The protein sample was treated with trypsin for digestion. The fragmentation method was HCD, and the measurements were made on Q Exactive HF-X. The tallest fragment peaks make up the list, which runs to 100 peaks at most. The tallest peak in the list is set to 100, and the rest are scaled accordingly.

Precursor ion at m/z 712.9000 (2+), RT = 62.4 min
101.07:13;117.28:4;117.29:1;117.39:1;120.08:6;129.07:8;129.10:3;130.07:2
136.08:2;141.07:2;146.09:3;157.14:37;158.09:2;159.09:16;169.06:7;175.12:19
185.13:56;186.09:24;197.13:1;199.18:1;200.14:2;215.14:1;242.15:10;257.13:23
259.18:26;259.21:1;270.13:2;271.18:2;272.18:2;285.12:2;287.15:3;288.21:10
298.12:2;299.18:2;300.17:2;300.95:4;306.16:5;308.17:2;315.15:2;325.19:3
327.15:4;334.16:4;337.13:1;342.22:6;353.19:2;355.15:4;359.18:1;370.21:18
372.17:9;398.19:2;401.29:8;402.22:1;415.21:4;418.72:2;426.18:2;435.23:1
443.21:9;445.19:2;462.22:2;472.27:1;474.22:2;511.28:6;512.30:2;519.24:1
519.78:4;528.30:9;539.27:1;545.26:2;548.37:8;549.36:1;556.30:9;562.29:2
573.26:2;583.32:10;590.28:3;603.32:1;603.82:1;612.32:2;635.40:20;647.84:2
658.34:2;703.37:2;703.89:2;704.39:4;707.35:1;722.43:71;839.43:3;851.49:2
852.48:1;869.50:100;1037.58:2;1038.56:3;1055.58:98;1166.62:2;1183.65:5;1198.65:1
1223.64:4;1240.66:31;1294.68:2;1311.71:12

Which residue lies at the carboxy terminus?
Arginine, symbol R.

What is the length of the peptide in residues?
It has 12 residues.

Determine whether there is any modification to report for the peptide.
No modification to report.

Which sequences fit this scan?
IAGQWFSSFIIR
Reliability: 0.99
Alternatives: none

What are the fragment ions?
y7 (869.50) | y8 (1055.58) | y6 (722.43) | b2 (185.13) | a2 (157.14) | y10 (1240.66) | int. GQ (186.09) | int. AGQ (257.13) | y5 (635.40) | y1 (175.12) | b4 (370.21) | W immonium (159.09) | Q immonium (101.07) | y11 (1311.71) | y9-H2O^2+ (583.32) | b3 (242.15) | y2 (288.21) | int. AGQW (443.21) | b5 (556.30) | y8^2+ (528.30) | int. GQW (372.17) | y3 (401.29) | y4 (548.37) | int. AG (129.07) | a4 (342.22) | F immonium (120.08) | int. WF-CO (306.16) | y9 (1183.65) | y10-NH3 (1223.64) | y8-NH3^2+ (519.78) | int. WF (334.16) | y8-NH3 (1038.56) | int. QW-CO (287.15) | b4-NH3 (353.19) | y1-NH3 (158.09) | int. QW (315.15) | y9-NH3 (1166.62) | b6 (703.37) | parent-H2O^2+ (703.89) | y7-H2O (851.49) | y8-H2O (1037.58) | y2-NH3 (271.18) | y11-NH3 (1294.68) | y11-NH3^2+ (647.84) | int. QWF (462.22) | y10-NH3^2+ (612.32) | y7-NH3 (852.48) | int. SSFI (435.23) | int. GQWF (519.24) | b5-NH3 (539.27)

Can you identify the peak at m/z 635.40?
Ion y5 is the peak at m/z 635.40: the last 5 residues (SFIIR), charge 1+.

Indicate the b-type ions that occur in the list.
b2, b3, b4, b5 and b6.

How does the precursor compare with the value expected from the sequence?
Compared with the calculated m/z (712.8879), the error amounts to +17.0 ppm.